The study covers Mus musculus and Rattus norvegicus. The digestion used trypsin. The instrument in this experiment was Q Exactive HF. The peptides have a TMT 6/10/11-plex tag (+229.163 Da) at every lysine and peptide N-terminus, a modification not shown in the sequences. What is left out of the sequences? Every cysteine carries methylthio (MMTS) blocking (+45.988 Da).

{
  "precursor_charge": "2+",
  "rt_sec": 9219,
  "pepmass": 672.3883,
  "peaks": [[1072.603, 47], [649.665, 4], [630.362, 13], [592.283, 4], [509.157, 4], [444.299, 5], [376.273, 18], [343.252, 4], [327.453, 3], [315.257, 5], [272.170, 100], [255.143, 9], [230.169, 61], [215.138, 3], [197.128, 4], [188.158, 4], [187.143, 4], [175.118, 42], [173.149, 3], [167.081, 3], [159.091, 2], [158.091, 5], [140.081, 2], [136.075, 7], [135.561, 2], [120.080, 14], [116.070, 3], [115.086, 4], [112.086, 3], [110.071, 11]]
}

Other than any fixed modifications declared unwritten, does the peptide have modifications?
No modifications to list.

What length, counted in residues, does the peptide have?
Peptide length = 10 residues.

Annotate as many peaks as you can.
112.086: R-17 immonium | 158.091: y1-17 | 175.118: y1 | 187.143: int LT-28 | 197.128: int LT-18 | 215.138: int LT | 230.169: cleaved tag | 255.143: y2-17 | 272.170: y2 | 315.257: a1 | 343.252: b1 | 444.299: b2 | 630.362: b4 | 1072.603: b8

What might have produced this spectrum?
LTADLTLDPR [0.98]

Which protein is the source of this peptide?
RING finger protein 39 (Rnf39, Q920M2, Rattus norvegicus), residues 158 to 167 (shared; other genes: 1).